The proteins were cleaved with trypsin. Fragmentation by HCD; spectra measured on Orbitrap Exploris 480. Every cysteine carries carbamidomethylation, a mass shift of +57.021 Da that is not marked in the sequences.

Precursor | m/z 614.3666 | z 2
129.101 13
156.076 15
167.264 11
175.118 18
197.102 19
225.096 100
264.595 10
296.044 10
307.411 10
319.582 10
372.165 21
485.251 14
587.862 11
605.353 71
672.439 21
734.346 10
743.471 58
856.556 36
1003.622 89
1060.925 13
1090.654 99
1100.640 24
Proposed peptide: HSFIATLLGIR
Match confidence: 0.99
Precursor mass error: +4.2 ppm; Explained intensity: 80%; Measured neutral mass: 1226.719 Da; Order not fixed by the main ion series: T6-I10
Peaks accounted for:
  175.118 y_1
  197.102 a_2
  225.096 b_2
  372.165 b_3
  485.251 b_4
  605.353 precursor-H2O^2
  672.439 y_6
  743.471 y_7
  856.556 y_8
  1003.622 y_9
  1090.654 y_10